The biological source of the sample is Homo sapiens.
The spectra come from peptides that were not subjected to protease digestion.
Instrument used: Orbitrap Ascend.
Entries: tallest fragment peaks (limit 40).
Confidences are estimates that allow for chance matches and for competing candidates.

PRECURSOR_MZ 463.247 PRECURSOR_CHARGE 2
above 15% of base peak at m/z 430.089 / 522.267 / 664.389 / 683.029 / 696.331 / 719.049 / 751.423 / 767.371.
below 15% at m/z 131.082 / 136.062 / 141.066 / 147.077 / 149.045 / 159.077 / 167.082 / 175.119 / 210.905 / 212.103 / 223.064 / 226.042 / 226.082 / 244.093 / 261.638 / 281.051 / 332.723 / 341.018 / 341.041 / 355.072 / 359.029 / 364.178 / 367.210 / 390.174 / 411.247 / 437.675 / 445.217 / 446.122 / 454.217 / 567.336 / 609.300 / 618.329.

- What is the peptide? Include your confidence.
  SSSPGVHVR
P(correct): 99%
Runners-up: n/a

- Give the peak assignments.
  664.389,y6
751.423,y7
567.336,y5
367.210,y7-H2O^2
411.247,y3
244.093,b3-H2O
175.119,y1
147.077,a2

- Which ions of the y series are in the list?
  y1, y3, y5, y6 and y7.

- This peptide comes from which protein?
  Tuberin (TSC2, P49815), residues 1095 to 1103.

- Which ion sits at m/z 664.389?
  At m/z 664.389 the ion is y6, which denotes the last 6 residues (PGVHVR), charge 1+.